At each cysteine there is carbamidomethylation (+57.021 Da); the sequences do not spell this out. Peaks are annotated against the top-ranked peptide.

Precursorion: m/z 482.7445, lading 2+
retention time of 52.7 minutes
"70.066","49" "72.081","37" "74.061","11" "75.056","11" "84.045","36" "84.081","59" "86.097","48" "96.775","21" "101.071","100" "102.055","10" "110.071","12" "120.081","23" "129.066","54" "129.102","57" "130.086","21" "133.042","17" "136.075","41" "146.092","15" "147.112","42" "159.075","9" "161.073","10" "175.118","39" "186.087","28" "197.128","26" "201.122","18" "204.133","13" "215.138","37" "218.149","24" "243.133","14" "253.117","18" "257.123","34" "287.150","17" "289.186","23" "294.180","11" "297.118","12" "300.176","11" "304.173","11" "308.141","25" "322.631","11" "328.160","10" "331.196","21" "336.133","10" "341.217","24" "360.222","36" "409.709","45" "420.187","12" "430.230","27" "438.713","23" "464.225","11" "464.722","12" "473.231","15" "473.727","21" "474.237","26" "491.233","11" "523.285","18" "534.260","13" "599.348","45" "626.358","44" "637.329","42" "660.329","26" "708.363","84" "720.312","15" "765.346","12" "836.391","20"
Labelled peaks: 84.045 (immonium Q-NH3), 84.081 (immonium K-NH3), 101.071 (a2), 129.066 (b2), 129.102 (y1-H2O), 130.086 (y1-NH3), 136.075 (immonium Y), 147.112 (y1), 201.122 (y2-NH3), 218.149 (y2), 257.123 (b3), 289.186 (y3), 328.160 (b4), 360.222 (y4), 420.187 (int ANYA), 438.713 (y9-NH3^2), 523.285 (y5), 637.329 (y6), 708.363 (y7)
Interpretation: AGQANYAAAK (prob. 0.99)
Theoretical neutral mass: 963.4774 Da
Precursor mass error: -3.1 ppm
Bonds covered: 8 of 9
Measured neutral mass: 963.474 Da
Cleavage: one end was not made by the enzyme
Residues the ladder does not order: A1-G2

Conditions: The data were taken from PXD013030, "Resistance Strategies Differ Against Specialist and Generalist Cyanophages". The sample: organism: Synechococcus; treatment: cyanophage infection. The digesting enzyme was trypsin. Fragmentation by HCD; spectra measured on Q Exactive.